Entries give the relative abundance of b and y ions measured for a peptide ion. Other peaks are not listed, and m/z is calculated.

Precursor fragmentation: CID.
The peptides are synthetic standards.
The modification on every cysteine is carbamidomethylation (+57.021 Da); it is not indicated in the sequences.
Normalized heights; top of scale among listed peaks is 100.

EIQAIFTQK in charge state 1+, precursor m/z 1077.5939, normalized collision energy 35
371.193 (10) "b3" | 376.219 (25) "y3" | 442.230 (40) "b4"
523.287 (100) "y4" | 555.314 (36) "b5" | 636.372 (37) "y5"
702.382 (25) "b6" | 707.409 (38) "y6" | 803.430 (20) "b7"
835.467 (22) "y7" | 931.488 (12) "b8" | 948.551 (16) "y8"

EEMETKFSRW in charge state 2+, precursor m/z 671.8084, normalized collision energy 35
205.097 (1) "y1" | 259.092 (8) "b2" | 361.198 (7) "y2"
362.200 (9) "y5^2" | 390.133 (4) "b3" | 412.724 (17) "y6^2"
448.197 (38) "b7^2" | 448.230 (38) "y3" | 477.246 (4) "y7^2"
519.176 (7) "b4" | 542.766 (99) "y8^2" | 569.763 (74) "b9^2"
595.299 (100) "y4" | 607.287 (27) "y9^2" | 620.223 (9) "b5"
723.394 (42) "y5" | 748.318 (3) "b6" | 824.441 (70) "y6"
895.387 (6) "b7" | 953.484 (25) "y7" | 982.419 (2) "b8"
1084.524 (13) "y8" | 1138.520 (2) "b9" | 1213.567 (1) "y9"

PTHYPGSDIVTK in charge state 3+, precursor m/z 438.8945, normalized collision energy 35
147.113 (2) "y1" | 168.587 (1) "b3^2" | 174.118 (1) "y3^2"
199.108 (1) "b2" | 248.160 (4) "y2" | 250.119 (5) "b4^2"
288.174 (1) "y5^2" | 298.645 (2) "b5^2" | 327.156 (6) "b6^2"
331.690 (1) "y6^2" | 336.167 (13) "b3" | 347.229 (8) "y3"
360.200 (1) "y7^2" | 370.672 (3) "b7^2" | 408.727 (100) "y8^2"
428.185 (12) "b8^2" | 460.313 (9) "y4" | 484.727 (4) "b9^2"
490.258 (16) "y9^2" | 499.230 (24) "b4" | 534.261 (2) "b10^2"
558.788 (1) "y10^2" | 575.340 (8) "y5" | 584.785 (4) "b11^2"
596.283 (1) "b5" | 609.312 (5) "y11^2" | 653.304 (1) "b6"
662.372 (8) "y6" | 719.393 (11) "y7" | 740.336 (1) "b7"
816.446 (11) "y8" | 855.363 (3) "b8" | 968.447 (2) "b9"
979.509 (1) "y9" | 1067.516 (1) "b10"

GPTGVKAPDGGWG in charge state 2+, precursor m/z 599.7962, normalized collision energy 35
256.129 (6) "b3" | 262.119 (10) "y2" | 313.151 (3) "b4"
319.140 (2) "y3" | 376.162 (3) "y4" | 394.190 (16) "y8^2"
412.219 (29) "b5" | 440.730 (1) "b10^2" | 443.725 (1) "y9^2"
469.241 (2) "b11^2" | 472.235 (1) "y10^2" | 491.188 (1) "y5"
522.759 (5) "y11^2" | 540.314 (16) "b6" | 562.280 (100) "b12^2"
571.285 (5) "y12^2" | 588.241 (20) "y6" | 611.351 (20) "b7"
659.278 (20) "y7" | 708.404 (2) "b8" | 787.373 (50) "y8"
823.431 (11) "b9" | 880.452 (7) "b10" | 886.442 (9) "y9"
937.474 (37) "b11" | 943.463 (20) "y10" | 1044.511 (9) "y11"
1123.553 (1) "b12"